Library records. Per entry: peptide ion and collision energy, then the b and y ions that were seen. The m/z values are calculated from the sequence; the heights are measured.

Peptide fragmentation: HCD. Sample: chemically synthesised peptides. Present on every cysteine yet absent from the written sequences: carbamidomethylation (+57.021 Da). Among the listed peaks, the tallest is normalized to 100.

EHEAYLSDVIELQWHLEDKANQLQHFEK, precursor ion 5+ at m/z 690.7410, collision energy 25
147.113	5	y1
267.109	6	b2
276.155	3	y2
372.172	4	b6²⁺
396.151	5	b3
415.688	3	b7²⁺
423.224	4	y3
467.188	11	b4
473.201	7	b8²⁺
522.735	4	b9²⁺
557.786	3	y9²⁺
560.283	6	y4
621.833	4	y10²⁺
630.252	49	b5
641.655	3	y15³⁺
655.323	4	b16³⁺
679.347	13	y11²⁺
684.341	9	y16³⁺
688.341	6	y5
722.036	34	y17³⁺
743.336	27	b6
743.868	3	y12²⁺
765.050	68	y18³⁺
800.410	12	y13²⁺
801.425	12	y6
802.745	100	y19³⁺
830.368	9	b7
835.768	16	y20³⁺
868.939	16	y14²⁺
874.110	16	y21³⁺
903.121	16	y22³⁺
929.484	3	y7
945.395	43	b8
961.979	18	y15²⁺
1026.008	9	y16²⁺
1043.527	2	y8
1044.463	21	b9
1082.550	7	y17²⁺
1114.564	2	y9
1147.072	9	y18²⁺
1203.614	5	y19²⁺

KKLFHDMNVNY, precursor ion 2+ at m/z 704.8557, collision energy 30
182.081	41	y1
257.197	15	b2
296.124	66	y2
370.281	11	b3
395.193	5	y3
450.742	10	b7²⁺
507.763	71	b8²⁺
517.350	13	b4
557.297	86	b9²⁺
614.319	100	b10²⁺
654.409	28	b5
769.436	20	b6
892.362	15	y7
900.476	16	b7
1014.519	38	b8
1113.587	63	b9
1152.514	7	y9
1227.630	9	b10

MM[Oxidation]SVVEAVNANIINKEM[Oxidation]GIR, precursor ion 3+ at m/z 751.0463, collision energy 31
175.119	28	y1
279.083	92	b2
345.224	5	y3
366.115	42	b3
465.184	23	b4
492.260	14	y4
564.252	4	b5
621.302	20	y5
637.848	8	y11²⁺
694.869	25	y12²⁺
744.404	21	y13²⁺
749.397	14	y6
779.922	37	y14²⁺
844.443	69	y15²⁺
863.440	48	y7
893.978	100	y16²⁺
943.512	25	y17²⁺
976.524	46	y8
987.028	89	y18²⁺
1060.546	6	y19²⁺
1089.609	20	y9
1203.651	22	y10
1274.688	7	y11
1388.731	30	y12

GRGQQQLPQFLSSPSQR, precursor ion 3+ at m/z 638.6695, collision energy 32
175.119	13	y1
214.130	1	b2
244.135	5	y4²⁺
264.138	12	b5²⁺
287.651	1	y5²⁺
303.178	3	y2
328.167	13	b6²⁺
384.709	9	b7²⁺
390.210	4	y3
399.210	7	b4
433.236	3	b8²⁺
487.262	31	y4
497.265	11	b9²⁺
527.268	13	b5
570.799	21	b10²⁺
573.799	23	y10²⁺
574.294	39	y5
627.341	11	b11²⁺
630.341	3	y11²⁺
655.327	44	b6
661.326	100	y6
670.857	1	b12²⁺
714.373	1	b13²⁺
768.411	76	b7
774.410	49	y7
822.429	2	y14²⁺
865.464	1	b8
870.445	3	b16²⁺
921.479	47	y8
993.522	14	b9
1049.537	11	y9
1140.591	7	b10
1146.590	50	y10

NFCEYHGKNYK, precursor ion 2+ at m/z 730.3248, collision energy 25
147.113	26	y1
262.119	36	b2
310.176	32	y2
422.149	29	b3
424.219	37	y3
455.233	4	y7²⁺
518.719	3	b8²⁺
551.192	26	b4
552.314	11	y4
575.740	12	b9²⁺
599.769	100	y9²⁺
609.336	71	y5
657.272	42	b10²⁺
673.303	71	y10²⁺
714.255	15	b5
746.394	59	y6
851.314	37	b6
908.336	8	b7
909.458	39	y7
1036.431	26	b8
1038.500	36	y8
1150.474	13	b9
1198.531	61	y9
1313.537	21	b10

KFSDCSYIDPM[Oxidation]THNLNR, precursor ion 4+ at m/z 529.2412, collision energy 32
175.119	10	y1
289.162	3	y2
327.178	2	y5²⁺
333.499	5	y8³⁺
363.203	2	b3
402.246	3	y3
451.219	4	y7²⁺
478.230	8	b4
499.745	100	y8²⁺
516.289	7	y4
557.259	28	y9²⁺
613.801	18	y10²⁺
638.260	6	b5
653.348	12	y5
695.333	6	y11²⁺
725.292	16	b6
738.849	2	y12²⁺
754.395	19	y6
888.356	15	b7
901.431	1	y7
998.484	4	y8
1113.511	2	y9

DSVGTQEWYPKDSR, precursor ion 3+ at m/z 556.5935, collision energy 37
175.119	15	y1
203.066	25	b2
262.151	98	y2
301.666	10	y5²⁺
302.135	1	b3
359.156	8	b4
377.178	9	y3
383.198	4	y6²⁺
476.238	3	y7²⁺
505.273	6	y4
540.759	3	y8²⁺
602.326	100	y5
604.788	3	y9²⁺
655.312	3	y10²⁺
683.823	7	y11²⁺
733.357	1	y12²⁺
747.331	2	b13²⁺
765.389	45	y6
951.468	38	y7
1080.511	21	y8
1208.569	3	y9